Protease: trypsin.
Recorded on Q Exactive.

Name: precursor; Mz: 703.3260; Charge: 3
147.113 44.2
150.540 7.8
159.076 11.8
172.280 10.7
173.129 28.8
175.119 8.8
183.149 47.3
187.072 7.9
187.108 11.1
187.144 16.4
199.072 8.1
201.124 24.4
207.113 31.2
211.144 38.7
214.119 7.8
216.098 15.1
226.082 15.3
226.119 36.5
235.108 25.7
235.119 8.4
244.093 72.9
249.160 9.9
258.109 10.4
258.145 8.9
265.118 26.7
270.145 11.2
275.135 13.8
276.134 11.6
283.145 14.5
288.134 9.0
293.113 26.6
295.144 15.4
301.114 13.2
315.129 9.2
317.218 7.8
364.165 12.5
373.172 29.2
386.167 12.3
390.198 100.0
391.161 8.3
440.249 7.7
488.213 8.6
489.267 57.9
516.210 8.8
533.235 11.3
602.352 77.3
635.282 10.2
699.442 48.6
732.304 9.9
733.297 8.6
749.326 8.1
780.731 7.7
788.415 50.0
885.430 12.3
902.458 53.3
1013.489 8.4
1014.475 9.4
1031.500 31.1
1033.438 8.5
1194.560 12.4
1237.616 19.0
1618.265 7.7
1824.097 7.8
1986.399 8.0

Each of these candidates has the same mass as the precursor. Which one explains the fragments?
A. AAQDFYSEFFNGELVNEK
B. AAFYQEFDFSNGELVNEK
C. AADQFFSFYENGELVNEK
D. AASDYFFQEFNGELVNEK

Option C. Matched b and y fragment ions: 8 for A, 6 for B, 11 for C and 6 for D.

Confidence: 0.99
Fragment assignments: y1 at 147.11, int(AD-CO) at 159.08, int(AD) at 187.07, int(FS-CO) at 207.11, int(VN) at 214.12, int(DQ-CO) at 216.10, int(FS) at 235.11, int(DQ) at 244.09, b3 at 258.11, y2-H2O at 258.15, int(YE-CO) at 265.12, int(QF) at 276.13, int(YE) at 293.11, int(FF) at 295.14, int(ENG) at 301.11, int(ADQ) at 315.13, y3-NH3 at 373.17, b4 at 386.17, y3 at 390.20, int(DQF) at 391.16, y4 at 489.27, b5-NH3 at 516.21, b5 at 533.24, y5 at 602.35, b7-H2O at 749.33, y7 at 788.42, y8-NH3 at 885.43, y8 at 902.46, y9-H2O at 1013.49, y9-NH3 at 1014.48, y9 at 1031.50, y10 at 1194.56